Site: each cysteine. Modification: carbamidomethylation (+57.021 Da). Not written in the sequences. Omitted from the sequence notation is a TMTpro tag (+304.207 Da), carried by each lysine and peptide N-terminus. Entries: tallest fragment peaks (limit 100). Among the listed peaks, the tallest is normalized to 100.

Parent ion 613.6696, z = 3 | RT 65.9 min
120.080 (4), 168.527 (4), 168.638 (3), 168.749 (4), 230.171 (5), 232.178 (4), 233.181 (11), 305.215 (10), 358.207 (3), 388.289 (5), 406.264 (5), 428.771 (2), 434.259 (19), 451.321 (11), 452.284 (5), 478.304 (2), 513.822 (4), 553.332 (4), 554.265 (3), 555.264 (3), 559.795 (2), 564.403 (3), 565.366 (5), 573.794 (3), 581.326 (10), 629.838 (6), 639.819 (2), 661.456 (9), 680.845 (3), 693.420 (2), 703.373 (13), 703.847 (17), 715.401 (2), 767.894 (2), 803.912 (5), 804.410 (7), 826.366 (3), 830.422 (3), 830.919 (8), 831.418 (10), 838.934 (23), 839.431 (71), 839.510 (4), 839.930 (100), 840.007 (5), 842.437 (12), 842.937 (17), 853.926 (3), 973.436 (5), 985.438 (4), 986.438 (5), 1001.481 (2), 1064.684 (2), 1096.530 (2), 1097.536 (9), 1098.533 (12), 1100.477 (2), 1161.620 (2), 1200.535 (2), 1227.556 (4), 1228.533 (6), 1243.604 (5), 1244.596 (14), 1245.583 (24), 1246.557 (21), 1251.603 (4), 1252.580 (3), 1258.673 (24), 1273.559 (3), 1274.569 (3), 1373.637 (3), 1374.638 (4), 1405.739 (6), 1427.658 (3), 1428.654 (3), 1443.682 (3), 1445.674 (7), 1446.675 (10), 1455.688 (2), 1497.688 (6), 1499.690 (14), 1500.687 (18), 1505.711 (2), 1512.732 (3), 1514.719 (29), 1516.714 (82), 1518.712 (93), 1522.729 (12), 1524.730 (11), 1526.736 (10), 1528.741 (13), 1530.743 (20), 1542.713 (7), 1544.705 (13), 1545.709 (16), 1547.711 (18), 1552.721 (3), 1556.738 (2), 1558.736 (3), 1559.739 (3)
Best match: no reliable match
Observed mass: 1837.987 Da

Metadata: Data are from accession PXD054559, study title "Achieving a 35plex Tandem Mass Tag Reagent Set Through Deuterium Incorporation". Origin (species): Homo sapiens. The sample: material: cells. The proteins had been digested by trypsin. Fragmented using HCD.